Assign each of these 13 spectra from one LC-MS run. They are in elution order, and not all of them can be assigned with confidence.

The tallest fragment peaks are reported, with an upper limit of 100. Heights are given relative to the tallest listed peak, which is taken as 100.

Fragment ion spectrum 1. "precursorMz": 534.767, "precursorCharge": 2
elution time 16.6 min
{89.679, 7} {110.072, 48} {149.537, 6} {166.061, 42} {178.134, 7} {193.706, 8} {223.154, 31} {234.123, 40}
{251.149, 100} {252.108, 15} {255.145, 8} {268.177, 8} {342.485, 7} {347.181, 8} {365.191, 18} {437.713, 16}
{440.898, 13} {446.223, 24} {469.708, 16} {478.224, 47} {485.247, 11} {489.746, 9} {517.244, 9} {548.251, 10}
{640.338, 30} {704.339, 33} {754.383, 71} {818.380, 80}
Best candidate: LHNGVEM(ox)PR
Est. probability: 99%
Bonds covered: 4 of 8 | Residues the ladder does not order: G4-V5, E6-R9
Peaks accounted for: 548.25 (y4); 704.34 (y6); 818.38 (y7); 478.22 (y8 2+); 251.15 (b2); 365.19 (b3); 255.15 (y2-NH3); 640.34 (y6-CH4SO); 754.38 (y7-CH4SO); 446.22 (y8-CH4SO 2+); 469.71 (y8-NH3 2+); 347.18 (b3-H2O); 223.15 (a2); 252.11 (int HN); 110.07 (imm(H))

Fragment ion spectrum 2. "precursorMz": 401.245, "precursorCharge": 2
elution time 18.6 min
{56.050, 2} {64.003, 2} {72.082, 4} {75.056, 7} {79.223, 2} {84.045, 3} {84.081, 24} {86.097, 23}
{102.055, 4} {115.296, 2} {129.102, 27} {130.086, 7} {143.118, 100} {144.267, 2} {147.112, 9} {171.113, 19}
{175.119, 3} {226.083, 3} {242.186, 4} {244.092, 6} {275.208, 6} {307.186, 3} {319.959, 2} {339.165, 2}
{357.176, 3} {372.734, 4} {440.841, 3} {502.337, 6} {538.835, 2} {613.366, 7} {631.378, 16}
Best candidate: GIENLKK
Est. probability: 98%
Bonds covered: 5 of 6 | Residues the ladder does not order: N4-L5
Peaks accounted for: 147.11 (y1); 275.21 (y2); 502.34 (y4); 631.38 (y5); 372.73 (y6 2+); 171.11 (b2); 129.10 (y1-H2O); 130.09 (y1-NH3); 613.37 (y5-H2O); 307.19 (y5-H2O 2+); 143.12 (a2); 226.08 (int EN-H2O); 242.19 (int LK); 244.09 (int EN); 339.17 (int IEN-H2O); 357.18 (int IEN); 84.05 (imm(E-H2O)); 84.08 (imm(K-NH3)); 86.10 (imm(L/I)); 102.06 (imm(E))

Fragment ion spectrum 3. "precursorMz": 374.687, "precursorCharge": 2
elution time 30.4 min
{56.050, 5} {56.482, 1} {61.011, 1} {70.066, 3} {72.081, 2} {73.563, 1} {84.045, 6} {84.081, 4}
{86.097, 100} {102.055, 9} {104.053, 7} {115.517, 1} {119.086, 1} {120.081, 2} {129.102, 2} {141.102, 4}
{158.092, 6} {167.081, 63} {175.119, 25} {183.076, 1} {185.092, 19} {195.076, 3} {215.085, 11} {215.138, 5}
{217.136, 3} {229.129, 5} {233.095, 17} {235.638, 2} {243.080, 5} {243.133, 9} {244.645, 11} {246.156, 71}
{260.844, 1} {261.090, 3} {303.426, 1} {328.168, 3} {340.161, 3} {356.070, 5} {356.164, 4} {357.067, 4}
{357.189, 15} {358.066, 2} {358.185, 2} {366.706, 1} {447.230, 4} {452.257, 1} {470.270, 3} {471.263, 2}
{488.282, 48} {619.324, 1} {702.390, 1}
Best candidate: EIAAC(cam)GK
Est. probability: 85%
Not ruled out: anything else, 15%
Bonds covered: 2 of 6 | Residues the ladder does not order: A3-K7
Peaks accounted for: 619.32 (y6); 243.13 (b2); 129.10 (y1-H2O); 102.06 (a1); 215.14 (a2); 84.05 (imm(E-H2O)); 84.08 (imm(K-NH3)); 86.10 (imm(L/I))

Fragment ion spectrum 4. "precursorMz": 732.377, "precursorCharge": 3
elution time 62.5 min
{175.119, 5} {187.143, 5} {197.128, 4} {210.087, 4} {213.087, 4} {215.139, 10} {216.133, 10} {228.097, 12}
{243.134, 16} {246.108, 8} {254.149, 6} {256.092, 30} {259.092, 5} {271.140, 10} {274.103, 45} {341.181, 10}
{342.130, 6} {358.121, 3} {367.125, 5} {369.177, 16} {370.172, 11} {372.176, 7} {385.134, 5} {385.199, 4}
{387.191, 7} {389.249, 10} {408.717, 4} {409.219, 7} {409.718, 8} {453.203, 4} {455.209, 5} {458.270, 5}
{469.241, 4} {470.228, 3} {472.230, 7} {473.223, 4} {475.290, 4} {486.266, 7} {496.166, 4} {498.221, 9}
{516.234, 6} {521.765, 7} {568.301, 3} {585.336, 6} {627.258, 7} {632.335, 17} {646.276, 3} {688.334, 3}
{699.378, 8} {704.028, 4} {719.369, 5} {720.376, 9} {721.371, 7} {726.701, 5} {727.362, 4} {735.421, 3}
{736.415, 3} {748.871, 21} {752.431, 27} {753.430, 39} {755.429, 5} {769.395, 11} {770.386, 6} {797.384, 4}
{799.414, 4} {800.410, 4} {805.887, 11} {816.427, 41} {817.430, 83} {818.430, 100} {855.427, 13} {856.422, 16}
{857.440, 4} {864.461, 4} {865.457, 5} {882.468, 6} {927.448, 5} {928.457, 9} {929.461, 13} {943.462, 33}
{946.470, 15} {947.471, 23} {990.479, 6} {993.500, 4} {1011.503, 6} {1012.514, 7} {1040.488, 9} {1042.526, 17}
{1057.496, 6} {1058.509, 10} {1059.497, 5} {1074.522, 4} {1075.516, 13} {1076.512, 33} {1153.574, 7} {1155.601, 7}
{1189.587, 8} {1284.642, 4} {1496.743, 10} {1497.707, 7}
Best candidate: SKGNVVNPDEIVSSHGADTLR
Est. probability: 99%
Bonds covered: 13 of 20 | Residues the ladder does not order: S1-K2, G3-V5, P8-D9, G16-D18, T19-L20
Peaks accounted for: 175.12 (y1); 389.25 (y3); 632.34 (y6); 769.40 (y7); 385.20 (y7 2+); 856.42 (y8); 943.46 (y9); 472.23 (y9 2+); 1042.53 (y10); 521.77 (y10 2+); 1155.60 (y11); 1284.64 (y12); 1496.74 (y14); 748.87 (y14 2+); 805.89 (y15 2+); 855.43 (y16 2+); 990.48 (y19 2+); 216.13 (b2); 486.27 (b5); 585.34 (b6); 699.38 (b7); 1040.49 (b10); 1153.57 (b11); 797.38 (y15-NH3 2+); 370.17 (b4-NH3); 469.24 (b5-NH3); 568.30 (b6-NH3); 341.18 (b7-H2O 2+); 458.27 (a5); 726.70 (parent-NH3 3+); 271.14 (int GNV); 342.13 (int PDE); 455.21 (int PDEI)

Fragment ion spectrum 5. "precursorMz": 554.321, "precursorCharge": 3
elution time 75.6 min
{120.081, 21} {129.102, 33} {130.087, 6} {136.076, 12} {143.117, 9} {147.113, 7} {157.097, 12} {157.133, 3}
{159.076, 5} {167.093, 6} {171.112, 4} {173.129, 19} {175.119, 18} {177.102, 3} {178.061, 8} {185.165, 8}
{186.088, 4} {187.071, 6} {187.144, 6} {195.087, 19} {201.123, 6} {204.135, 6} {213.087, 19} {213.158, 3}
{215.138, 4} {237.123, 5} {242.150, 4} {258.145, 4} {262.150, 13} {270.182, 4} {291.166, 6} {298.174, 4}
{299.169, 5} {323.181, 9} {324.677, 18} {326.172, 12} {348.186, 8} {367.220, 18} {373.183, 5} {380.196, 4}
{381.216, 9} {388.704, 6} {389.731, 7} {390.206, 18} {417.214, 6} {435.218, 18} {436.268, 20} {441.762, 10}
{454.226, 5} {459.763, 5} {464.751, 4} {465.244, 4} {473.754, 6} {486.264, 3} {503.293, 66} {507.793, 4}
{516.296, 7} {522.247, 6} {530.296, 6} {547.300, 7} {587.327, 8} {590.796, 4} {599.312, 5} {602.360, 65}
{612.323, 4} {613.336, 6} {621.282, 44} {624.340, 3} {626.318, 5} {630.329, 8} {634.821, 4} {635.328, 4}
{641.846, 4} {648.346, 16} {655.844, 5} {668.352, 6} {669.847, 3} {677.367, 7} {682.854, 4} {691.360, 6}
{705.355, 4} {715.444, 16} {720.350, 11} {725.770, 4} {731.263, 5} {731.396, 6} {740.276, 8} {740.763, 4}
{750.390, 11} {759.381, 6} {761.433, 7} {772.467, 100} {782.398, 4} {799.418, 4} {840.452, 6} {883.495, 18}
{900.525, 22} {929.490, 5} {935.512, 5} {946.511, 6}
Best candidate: GHKIPDIQGLVLQSR
Est. probability: 99%
Bonds covered: 12 of 14 | Residues the ladder does not order: G1-H2, P5-D6
Peaks accounted for: 175.12 (y1); 262.15 (y2); 390.21 (y3); 503.29 (y4); 602.36 (y5); 715.44 (y6); 772.47 (y7); 900.53 (y8); 195.09 (b2); 323.18 (b3); 436.27 (b4); 648.35 (b6); 324.68 (b6 2+); 761.43 (b7); 381.22 (b7 2+); 946.51 (b9); 473.75 (b9 2+); 530.30 (b10 2+); 373.18 (y3-NH3); 486.26 (y4-NH3); 883.50 (y8-NH3); 441.76 (y8-H2O 2+); 516.30 (b5-NH3); 630.33 (b6-H2O); 929.49 (b9-NH3); 464.75 (b9-H2O 2+); 465.24 (b9-NH3 2+); 167.09 (a2); 143.12 (int GL-CO); 171.11 (int GL); 185.17 (int LV-CO); 186.09 (int QG); 213.09 (int PD); 213.16 (int LV); 242.15 (int IQ); 270.18 (int GLV); 299.17 (int IQG); 326.17 (int IPD); 454.23 (int PDIQ)

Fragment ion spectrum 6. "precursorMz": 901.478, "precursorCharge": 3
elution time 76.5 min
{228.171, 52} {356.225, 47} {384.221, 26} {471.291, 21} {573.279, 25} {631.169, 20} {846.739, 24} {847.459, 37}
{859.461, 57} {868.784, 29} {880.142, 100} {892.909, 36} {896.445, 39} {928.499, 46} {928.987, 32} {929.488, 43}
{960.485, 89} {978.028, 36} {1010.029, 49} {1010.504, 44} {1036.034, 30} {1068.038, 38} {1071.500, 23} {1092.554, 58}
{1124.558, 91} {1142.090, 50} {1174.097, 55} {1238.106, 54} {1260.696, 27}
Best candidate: VKQVNDVSDSQVM(ox)VTDDRVIIAVR
Est. probability: 90%
Bonds covered: 7 of 23 | Residues the ladder does not order: V1-K2, N5-D6, S8-D9, S10-D16, D17-R24
Peaks accounted for: 471.29 (y8 2+); 859.46 (y15 2+); 960.49 (y17 2+); 1010.03 (y18 2+); 1124.56 (y20 2+); 1174.10 (y21 2+); 1238.11 (y22 2+); 228.17 (b2); 356.23 (b3); 978.03 (y18-CH4SO 2+); 1092.55 (y20-CH4SO 2+); 1142.09 (y21-CH4SO 2+); 880.14 (parent-CH4SO 3+)

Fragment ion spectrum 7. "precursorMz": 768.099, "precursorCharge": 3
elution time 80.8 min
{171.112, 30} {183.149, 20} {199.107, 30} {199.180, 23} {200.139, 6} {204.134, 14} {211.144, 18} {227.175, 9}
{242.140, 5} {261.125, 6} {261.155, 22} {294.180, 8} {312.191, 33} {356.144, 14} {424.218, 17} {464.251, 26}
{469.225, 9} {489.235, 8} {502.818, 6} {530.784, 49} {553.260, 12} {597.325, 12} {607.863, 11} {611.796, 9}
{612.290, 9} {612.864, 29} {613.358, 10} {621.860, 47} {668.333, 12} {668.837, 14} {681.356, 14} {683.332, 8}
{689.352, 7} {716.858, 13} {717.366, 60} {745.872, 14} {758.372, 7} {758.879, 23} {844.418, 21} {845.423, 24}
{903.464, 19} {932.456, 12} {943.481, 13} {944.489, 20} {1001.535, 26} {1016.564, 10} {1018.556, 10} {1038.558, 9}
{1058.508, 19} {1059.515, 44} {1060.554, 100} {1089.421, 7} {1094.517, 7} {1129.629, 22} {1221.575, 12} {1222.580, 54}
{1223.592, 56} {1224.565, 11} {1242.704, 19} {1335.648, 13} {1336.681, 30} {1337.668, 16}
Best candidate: LIFGRGEVEKLPEEIKPYGK
Est. probability: 90%
Bonds covered: 7 of 19 | Residues the ladder does not order: F3-R5, G6-E9, P12-K16, P17-Y18, G19-K20
Peaks accounted for: 204.13 (y2); 464.25 (y4); 1060.55 (y9); 530.78 (y9 2+); 1038.56 (y18 2+); 227.18 (b2); 294.18 (b5 2+); 1001.54 (b9); 1129.63 (b10); 1242.70 (b11); 621.86 (b11 2+); 612.86 (b11-H2O 2+); 613.36 (b11-NH3 2+); 199.18 (a2); 356.14 (int PEE); 469.23 (int LPEE)
Likely co-fragmented peptide: TPLYDVYKEYGGK (2+), giving 199.11 (b2); 261.16 (y3); 312.19 (b3); 424.22 (y4); 553.26 (y5); 681.36 (y6); 844.42 (y7); 943.48 (y8); 1058.51 (y9); 1221.58 (y10)

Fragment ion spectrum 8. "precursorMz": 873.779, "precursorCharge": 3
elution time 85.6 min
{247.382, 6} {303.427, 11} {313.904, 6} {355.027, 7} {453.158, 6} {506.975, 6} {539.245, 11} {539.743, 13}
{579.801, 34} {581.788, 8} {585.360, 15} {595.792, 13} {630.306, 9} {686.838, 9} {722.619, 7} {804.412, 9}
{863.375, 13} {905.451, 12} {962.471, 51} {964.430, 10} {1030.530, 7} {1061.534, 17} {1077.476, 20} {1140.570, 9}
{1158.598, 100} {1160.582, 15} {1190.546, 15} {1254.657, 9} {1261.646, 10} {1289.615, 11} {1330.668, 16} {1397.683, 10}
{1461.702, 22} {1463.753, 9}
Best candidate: ISDVM(ox)TREELVTAPVGTTLDQAEK
Est. probability: 90%
Bonds covered: 8 of 23 | Residues the ladder does not order: I1-E9, T12-A13, T18-K24
Peaks accounted for: 804.41 (y7); 905.45 (y8); 962.47 (y9); 1061.53 (y10); 1158.60 (y11); 579.80 (y11 2+); 1330.67 (y13); 1077.48 (b9); 539.25 (b9 2+); 1190.55 (b10); 595.79 (b10 2+); 1289.62 (b11); 1461.70 (b13); 1140.57 (y11-H2O); 686.84 (b12-H2O 2+); 539.74 (b9 2+ 13C)

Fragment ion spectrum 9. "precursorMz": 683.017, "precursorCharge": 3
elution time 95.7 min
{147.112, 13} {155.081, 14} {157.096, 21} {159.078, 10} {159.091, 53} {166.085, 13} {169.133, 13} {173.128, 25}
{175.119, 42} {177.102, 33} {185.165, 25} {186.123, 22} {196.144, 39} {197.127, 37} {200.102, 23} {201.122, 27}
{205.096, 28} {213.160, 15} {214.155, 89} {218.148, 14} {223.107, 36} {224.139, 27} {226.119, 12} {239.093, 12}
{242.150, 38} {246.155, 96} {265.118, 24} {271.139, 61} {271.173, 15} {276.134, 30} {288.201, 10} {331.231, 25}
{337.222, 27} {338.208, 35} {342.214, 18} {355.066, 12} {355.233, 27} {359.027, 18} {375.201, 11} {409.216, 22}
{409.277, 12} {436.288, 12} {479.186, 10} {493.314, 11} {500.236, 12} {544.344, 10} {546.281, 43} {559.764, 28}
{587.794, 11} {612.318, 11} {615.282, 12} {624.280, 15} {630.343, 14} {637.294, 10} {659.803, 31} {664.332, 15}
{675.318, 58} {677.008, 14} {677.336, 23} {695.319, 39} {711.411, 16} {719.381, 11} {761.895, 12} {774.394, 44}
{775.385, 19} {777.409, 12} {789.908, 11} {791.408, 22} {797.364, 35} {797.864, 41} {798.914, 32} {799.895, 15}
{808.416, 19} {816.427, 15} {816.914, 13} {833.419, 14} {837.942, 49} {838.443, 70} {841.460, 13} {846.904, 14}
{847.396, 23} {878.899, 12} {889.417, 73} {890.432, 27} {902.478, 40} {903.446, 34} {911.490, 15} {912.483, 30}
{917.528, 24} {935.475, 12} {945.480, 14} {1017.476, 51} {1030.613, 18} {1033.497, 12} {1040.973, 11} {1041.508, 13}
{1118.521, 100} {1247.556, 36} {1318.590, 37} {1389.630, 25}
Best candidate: QILVGFAAETQDVEHYAR
Est. probability: 90%
Bonds covered: 15 of 17 | Residues the ladder does not order: Q1-I2, G5-F6
Peaks accounted for: 175.12 (y1); 246.16 (y2); 409.22 (y3); 546.28 (y4); 675.32 (y5); 774.39 (y6); 889.42 (y7); 1017.48 (y8); 1118.52 (y9); 559.76 (y9 2+); 1247.56 (y10); 624.28 (y10 2+); 1318.59 (y11); 659.80 (y11 2+); 1389.63 (y12); 695.32 (y12 2+); 797.36 (y14 2+); 846.90 (y15 2+); 903.45 (y16 2+); 242.15 (b2); 355.23 (b3); 500.24 (y8-H2O 2+); 615.28 (y10-H2O 2+); 224.14 (b2-H2O); 337.22 (b3-H2O); 338.21 (b3-NH3); 436.29 (b4-H2O); 493.31 (b5-H2O); 711.41 (b7-H2O); 911.49 (b9-H2O); 912.48 (b9-NH3); 214.16 (a2); 677.01 (parent-H2O 3+); 677.34 (parent-NH3 3+); 157.10 (int VG); 177.10 (int GF-CO); 185.17 (int LV-CO); 205.10 (int GF); 213.16 (int LV); 276.13 (int GFA); 375.20 (int VGFA); 797.86 (y14 2+ 13C)

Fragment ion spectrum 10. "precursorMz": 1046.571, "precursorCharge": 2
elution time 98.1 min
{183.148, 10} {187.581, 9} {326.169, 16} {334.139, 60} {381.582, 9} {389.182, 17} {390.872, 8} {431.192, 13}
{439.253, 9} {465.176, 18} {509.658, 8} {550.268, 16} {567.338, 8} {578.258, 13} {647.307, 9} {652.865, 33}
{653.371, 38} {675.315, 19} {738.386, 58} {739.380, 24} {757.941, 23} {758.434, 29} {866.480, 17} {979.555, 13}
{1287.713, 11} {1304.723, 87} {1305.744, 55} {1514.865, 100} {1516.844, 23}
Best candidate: FADMLPIPEVLKPHQQTK
Est. probability: 90%
Bonds covered: 8 of 17 | Residues the ladder does not order: F1-D3, P8-V10, P13-K18
Peaks accounted for: 738.39 (y6); 866.48 (y7); 979.56 (y8); 1304.72 (y11); 652.87 (y11 2+); 1514.87 (y13); 757.94 (y13 2+); 334.14 (b3); 465.18 (b4); 578.26 (b5); 675.32 (b6); 1287.71 (y11-NH3); 550.27 (a5); 326.17 (int PEV); 431.19 (int ADML); 439.25 (int IPEV); 653.37 (y11 2+ 13C)

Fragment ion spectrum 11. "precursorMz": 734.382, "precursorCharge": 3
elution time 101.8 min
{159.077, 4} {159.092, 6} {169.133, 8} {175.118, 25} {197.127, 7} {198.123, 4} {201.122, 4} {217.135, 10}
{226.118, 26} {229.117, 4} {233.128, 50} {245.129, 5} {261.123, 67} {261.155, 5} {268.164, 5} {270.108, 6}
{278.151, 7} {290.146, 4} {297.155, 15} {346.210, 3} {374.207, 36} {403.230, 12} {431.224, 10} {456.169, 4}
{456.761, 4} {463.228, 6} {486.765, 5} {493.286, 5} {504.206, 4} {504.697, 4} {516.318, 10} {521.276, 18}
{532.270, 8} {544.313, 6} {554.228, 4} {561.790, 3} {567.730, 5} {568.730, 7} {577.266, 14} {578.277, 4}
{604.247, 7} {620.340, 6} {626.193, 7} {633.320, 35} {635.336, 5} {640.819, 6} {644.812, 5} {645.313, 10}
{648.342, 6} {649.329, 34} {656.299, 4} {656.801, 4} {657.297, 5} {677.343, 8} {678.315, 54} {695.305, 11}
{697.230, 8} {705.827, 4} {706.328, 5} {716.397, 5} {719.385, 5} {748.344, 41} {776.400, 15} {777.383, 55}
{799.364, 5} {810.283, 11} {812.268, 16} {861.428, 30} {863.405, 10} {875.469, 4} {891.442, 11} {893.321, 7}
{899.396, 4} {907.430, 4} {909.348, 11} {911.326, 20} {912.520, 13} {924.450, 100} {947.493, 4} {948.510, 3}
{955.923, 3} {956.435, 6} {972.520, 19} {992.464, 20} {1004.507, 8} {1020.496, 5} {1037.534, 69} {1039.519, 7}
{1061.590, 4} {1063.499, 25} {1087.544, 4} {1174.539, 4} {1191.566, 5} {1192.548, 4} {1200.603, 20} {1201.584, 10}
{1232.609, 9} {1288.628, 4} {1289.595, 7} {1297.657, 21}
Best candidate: MINVLIVEDDPM(ox)VGELNKR
Est. probability: 55%
Not ruled out: anything else, 45%
Peaks accounted for: 175.12 (y1); 716.40 (y6); 1289.60 (y11); 645.31 (y11 2+); 245.13 (b2); 912.52 (b8); 521.28 (y9-H2O 2+); 217.14 (a2)
Likely co-fragmented peptide: GIPYLFVTNNSSR (2+), giving 268.16 (b3); 431.22 (b4); 544.31 (b5); 577.27 (y5); 678.32 (y6); 777.38 (y7); 924.45 (y8); 1037.53 (y9)

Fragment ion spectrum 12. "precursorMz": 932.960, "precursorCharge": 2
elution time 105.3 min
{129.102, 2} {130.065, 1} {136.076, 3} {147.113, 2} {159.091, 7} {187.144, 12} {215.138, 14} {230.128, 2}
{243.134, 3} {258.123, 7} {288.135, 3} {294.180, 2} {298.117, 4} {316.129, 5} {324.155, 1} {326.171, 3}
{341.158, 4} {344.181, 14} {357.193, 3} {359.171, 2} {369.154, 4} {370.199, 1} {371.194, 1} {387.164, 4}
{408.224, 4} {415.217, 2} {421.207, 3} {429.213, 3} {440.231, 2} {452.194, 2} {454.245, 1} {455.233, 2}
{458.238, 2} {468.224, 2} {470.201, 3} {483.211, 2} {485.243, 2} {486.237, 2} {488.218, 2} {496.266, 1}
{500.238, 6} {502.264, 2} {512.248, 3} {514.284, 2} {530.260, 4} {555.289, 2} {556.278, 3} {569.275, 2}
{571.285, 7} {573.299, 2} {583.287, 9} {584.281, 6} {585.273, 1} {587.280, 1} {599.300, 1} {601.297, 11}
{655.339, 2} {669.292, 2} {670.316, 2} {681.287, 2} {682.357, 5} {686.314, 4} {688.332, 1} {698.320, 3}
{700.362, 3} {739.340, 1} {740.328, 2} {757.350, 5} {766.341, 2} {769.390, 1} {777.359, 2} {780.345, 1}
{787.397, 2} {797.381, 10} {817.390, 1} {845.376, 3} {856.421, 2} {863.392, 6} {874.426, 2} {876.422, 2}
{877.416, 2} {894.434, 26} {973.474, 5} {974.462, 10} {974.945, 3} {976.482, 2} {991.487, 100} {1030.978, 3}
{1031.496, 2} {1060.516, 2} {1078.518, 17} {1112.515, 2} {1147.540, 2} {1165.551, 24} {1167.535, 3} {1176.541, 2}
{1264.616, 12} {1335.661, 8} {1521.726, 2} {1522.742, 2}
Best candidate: TLEWAVSSPPPEYNFK
Est. probability: 99%
Bonds covered: 13 of 15 | Residues the ladder does not order: T1-L2, P11-E12
Peaks accounted for: 147.11 (y1); 294.18 (y2); 408.22 (y3); 571.29 (y4); 797.38 (y6); 894.43 (y7); 991.49 (y8); 1078.52 (y9); 1165.55 (y10); 1264.62 (y11); 1335.66 (y12); 1521.73 (y13); 215.14 (b2); 344.18 (b3); 530.26 (b4); 601.30 (b5); 700.36 (b6); 787.40 (b7); 874.43 (b8); 129.10 (y1-H2O); 876.42 (y7-H2O); 973.47 (y8-H2O); 974.46 (y8-NH3); 1060.52 (y9-H2O); 1147.54 (y10-H2O); 326.17 (b3-H2O); 512.25 (b4-H2O); 682.36 (b6-H2O); 769.39 (b7-H2O); 856.42 (b8-H2O); 187.14 (a2); 502.26 (a4); 573.30 (a5); 230.13 (int WA-CO); 243.13 (int LE); 258.12 (int WA); 288.14 (int EW-CO); 298.12 (int EW-H2O); 316.13 (int EW); 324.16 (int PPE); 357.19 (int WAV); 369.15 (int EWA-H2O); 371.19 (int VSSP); 387.16 (int EWA); 421.21 (int PPPE); 429.21 (int LEW); 486.24 (int EWAV); 136.08 (imm(Y)); 159.09 (imm(W)); 1522.74 (y13 13C)

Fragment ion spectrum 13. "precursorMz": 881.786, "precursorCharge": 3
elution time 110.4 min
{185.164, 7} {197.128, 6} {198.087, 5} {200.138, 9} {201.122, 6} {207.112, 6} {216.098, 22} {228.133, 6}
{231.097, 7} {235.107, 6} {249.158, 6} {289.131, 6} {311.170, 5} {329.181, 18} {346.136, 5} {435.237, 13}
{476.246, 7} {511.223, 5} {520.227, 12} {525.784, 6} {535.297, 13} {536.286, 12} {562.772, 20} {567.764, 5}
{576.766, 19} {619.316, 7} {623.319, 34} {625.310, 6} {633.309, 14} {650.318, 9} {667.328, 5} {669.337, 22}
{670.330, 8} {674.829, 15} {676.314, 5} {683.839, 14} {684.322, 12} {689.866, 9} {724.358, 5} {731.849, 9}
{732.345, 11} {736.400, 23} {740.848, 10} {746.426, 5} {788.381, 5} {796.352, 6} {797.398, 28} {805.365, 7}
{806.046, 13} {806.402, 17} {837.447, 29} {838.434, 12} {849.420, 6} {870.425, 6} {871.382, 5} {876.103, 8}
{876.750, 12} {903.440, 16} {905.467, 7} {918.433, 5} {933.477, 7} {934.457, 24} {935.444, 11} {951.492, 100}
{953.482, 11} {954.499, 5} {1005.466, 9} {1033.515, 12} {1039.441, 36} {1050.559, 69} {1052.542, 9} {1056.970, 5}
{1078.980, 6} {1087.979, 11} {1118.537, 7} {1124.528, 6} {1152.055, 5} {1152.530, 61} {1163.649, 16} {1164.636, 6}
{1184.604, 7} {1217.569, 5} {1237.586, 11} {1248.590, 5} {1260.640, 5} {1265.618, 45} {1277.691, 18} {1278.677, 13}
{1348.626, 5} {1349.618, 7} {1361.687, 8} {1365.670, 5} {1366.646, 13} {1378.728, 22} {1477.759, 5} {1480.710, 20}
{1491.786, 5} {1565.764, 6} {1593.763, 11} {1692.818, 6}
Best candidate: FSEFERNELITNLVNTLSTC(cam)KK
Est. probability: 99%
Bonds covered: 15 of 21 | Residues the ladder does not order: F1-S2, E3-F4, E5-R6, N7-E8, C20-K22
Peaks accounted for: 435.24 (y3); 536.29 (y4); 623.32 (y5); 736.40 (y6); 837.45 (y7); 951.49 (y8); 476.25 (y8 2+); 1050.56 (y9); 525.78 (y9 2+); 1163.65 (y10); 1277.69 (y11); 1378.73 (y12); 689.87 (y12 2+); 746.43 (y13 2+); 235.11 (b2); 511.22 (b4); 796.35 (b6); 1039.44 (b8); 520.23 (b8 2+); 1152.53 (b9); 576.77 (b9 2+); 1265.62 (b10); 633.31 (b10 2+); 1366.65 (b11); 683.84 (b11 2+); 1480.71 (b12); 740.85 (b12 2+); 1593.76 (b13); 797.40 (b13 2+); 933.48 (y8-H2O); 934.46 (y8-NH3); 1033.52 (y9-NH3); 1260.64 (y11-NH3); 1361.69 (y12-NH3); 346.14 (b3-H2O); 567.76 (b9-H2O 2+); 1248.59 (b10-NH3); 1349.62 (b11-NH3); 674.83 (b11-H2O 2+); 731.85 (b12-H2O 2+); 732.35 (b12-NH3 2+); 788.38 (b13-H2O 2+); 838.43 (b14-NH3 2+); 207.11 (a2); 1124.53 (a9); 876.10 (parent-NH3 3+); 198.09 (int TN-H2O); 200.14 (int NL-CO); 201.12 (int LS); 216.10 (int TN); 228.13 (int NL); 289.13 (int C(cam)K); 311.17 (int ITN-H2O); 329.18 (int ITN)

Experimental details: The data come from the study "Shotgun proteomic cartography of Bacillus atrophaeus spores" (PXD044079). Sample origin: Bacillus atrophaeus ATCC 9372. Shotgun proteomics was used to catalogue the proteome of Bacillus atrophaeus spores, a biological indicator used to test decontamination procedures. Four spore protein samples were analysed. Sample conditions: strain: ATCC 9372; material: spores; extract: SDS-PAGE single band, trypsin digest. Protein cleavage by trypsin. Acquisition instrument: Q Exactive HF.